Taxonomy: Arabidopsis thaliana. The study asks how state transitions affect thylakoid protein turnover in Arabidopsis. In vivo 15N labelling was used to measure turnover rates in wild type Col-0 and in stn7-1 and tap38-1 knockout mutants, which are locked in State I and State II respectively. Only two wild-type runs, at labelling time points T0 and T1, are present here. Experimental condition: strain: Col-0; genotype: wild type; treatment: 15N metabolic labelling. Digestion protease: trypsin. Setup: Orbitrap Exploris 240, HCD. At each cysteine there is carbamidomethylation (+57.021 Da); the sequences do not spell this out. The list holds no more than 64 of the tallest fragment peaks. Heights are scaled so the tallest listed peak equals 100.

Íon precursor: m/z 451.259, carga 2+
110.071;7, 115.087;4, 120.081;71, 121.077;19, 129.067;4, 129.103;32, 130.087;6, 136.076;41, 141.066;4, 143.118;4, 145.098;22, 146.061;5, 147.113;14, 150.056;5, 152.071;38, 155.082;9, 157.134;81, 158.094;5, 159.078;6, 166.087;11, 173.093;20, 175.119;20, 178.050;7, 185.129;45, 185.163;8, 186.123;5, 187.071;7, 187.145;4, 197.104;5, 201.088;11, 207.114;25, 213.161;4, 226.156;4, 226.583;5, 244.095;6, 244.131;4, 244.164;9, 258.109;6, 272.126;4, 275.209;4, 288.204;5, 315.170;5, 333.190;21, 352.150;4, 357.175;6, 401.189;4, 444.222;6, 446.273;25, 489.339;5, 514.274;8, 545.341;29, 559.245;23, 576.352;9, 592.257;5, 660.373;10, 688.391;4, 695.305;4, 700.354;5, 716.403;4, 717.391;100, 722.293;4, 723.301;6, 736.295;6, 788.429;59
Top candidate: LAGDVIGTR (99%)
Intensity explained: 45%; Backbone bonds with an ion: 7 of 8
Explained peaks: y7 717.39 | a2 157.13 | y8 788.43 | b2 185.13 | y5 545.34 | y4 446.27 | y3 333.19 | y1 175.12 | y6 660.37 | b4 357.18 | int(AGD) 244.10 | int(GT) 159.08 | y1-NH3 158.09 | int(AG) 129.07 | int(GDV) 272.13 | int(VI) 213.16 | int(GT-H2O) 141.07